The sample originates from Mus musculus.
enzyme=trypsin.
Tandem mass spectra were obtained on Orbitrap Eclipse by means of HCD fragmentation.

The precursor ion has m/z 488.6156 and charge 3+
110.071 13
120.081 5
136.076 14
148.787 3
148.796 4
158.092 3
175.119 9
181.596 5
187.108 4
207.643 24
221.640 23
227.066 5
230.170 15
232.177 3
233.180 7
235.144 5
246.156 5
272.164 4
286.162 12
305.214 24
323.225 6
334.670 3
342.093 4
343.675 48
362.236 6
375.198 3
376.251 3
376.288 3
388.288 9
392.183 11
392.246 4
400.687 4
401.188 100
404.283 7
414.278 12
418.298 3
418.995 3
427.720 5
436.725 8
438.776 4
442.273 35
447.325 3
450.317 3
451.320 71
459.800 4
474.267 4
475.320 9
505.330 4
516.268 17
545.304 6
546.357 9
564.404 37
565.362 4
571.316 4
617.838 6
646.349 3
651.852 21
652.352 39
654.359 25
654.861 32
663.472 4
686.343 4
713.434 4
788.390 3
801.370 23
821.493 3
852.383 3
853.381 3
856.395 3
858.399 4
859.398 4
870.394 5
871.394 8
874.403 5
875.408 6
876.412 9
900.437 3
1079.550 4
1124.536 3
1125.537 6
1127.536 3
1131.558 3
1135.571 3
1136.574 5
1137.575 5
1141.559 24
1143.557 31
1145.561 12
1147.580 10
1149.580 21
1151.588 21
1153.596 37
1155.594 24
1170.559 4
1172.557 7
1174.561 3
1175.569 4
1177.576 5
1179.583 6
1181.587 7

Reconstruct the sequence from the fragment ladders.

The precursor ion at m/z 488.6156 carries charge 3+, so its neutral mass is 1462.825 Da.

Stepping through the y ions from the C-terminus, beginning from water plus a proton (19.018):
y1 451.320: +432.302 = K(+304.21)
y2 564.404: +113.084 = L/I
y3 663.472: +99.068 = V
Delta mass, final y ion to intact peptide (MH+): 800.36 = an open gap

We read the b series from the N-terminus, starting from a proton (1.007):
b1 442.273: +441.266 = H with the terminal +304.21
b2 571.316: +129.043 = E
b3 686.343: +115.027 = D
b4 801.370: +115.027 = D
b5 900.437: +99.067 = V
Delta mass, final b ion to full peptide (MH+ minus water): 545.38 = tentatively K(+304.21) + L/I, order unknown

Matched peptide: (tmtpro)-HEDDVLK(tmtpro). Calculated mass: 1462.828 Da. These steps cannot tell L from I.

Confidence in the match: 0.98
Fragment assignments: 110.071 [imm H], 221.640 [b1^2], 286.162 [b2^2], 305.214 [cleaved tag], 334.670 [b3-H2O^2], 343.675 [b3^2], 392.183 [b4-H2O^2], 401.188 [b4^2], 414.278 [a1], 442.273 [b1], 451.320 [y1], 564.404 [y2], 571.316 [b2], 663.472 [y3], 686.343 [b3], 801.370 [b4], 900.437 [b5]